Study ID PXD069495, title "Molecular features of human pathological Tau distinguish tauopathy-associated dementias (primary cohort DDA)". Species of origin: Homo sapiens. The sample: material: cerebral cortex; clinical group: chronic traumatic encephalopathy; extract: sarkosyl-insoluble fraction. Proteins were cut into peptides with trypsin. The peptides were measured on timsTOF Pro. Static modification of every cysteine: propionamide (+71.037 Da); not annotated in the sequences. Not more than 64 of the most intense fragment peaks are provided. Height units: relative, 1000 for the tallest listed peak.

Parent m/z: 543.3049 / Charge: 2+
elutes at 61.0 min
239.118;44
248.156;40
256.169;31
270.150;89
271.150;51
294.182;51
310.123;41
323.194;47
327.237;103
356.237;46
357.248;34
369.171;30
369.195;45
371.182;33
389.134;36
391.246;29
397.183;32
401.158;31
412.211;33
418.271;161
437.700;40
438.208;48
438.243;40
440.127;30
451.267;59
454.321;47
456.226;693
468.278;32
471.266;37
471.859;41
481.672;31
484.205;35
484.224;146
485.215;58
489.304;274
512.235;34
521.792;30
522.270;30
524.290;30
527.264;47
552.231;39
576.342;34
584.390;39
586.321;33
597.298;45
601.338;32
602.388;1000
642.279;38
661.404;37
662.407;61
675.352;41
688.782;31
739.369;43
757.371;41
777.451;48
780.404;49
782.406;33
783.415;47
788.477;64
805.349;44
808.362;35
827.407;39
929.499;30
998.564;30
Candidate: SN(-17.03)IWLAAVTK
Match confidence: 0.70
Measured neutral mass: 1084.595 Da
Peak assignments:
239.118;44 [?]
248.156;40 [y2]
256.169;31 [?]
270.150;89 [a3]
271.150;51 [?]
294.182;51 [?]
310.123;41 [?]
323.194;47 [?]
327.237;103 [?]
356.237;46 [?]
357.248;34 [?]
369.171;30 [?]
369.195;45 [?]
371.182;33 [?]
389.134;36 [?]
391.246;29 [?]
397.183;32 [?]
401.158;31 [?]
412.211;33 [?]
418.271;161 [y4]
437.700;40 [?]
438.208;48 [?]
438.243;40 [?]
440.127;30 [?]
451.267;59 [?]
454.321;47 [?]
456.226;693 [a4]
468.278;32 [?]
471.266;37 [?]
471.859;41 [?]
481.672;31 [?]
484.205;35 [?]
484.224;146 [b4]
485.215;58 [?]
489.304;274 [y5]
512.235;34 [?]
521.792;30 [?]
522.270;30 [?]
524.290;30 [?]
527.264;47 [?]
552.231;39 [?]
576.342;34 [?]
584.390;39 [?]
586.321;33 [?]
597.298;45 [b5]
601.338;32 [?]
602.388;1000 [y6]
642.279;38 [?]
661.404;37 [?]
662.407;61 [?]
675.352;41 [?]
688.782;31 [?]
739.369;43 [b7]
757.371;41 [?]
777.451;48 [?]
780.404;49 [?]
782.406;33 [?]
783.415;47 [?]
788.477;64 [y7]
805.349;44 [?]
808.362;35 [?]
827.407;39 [?]
929.499;30 [?]
998.564;30 [y9]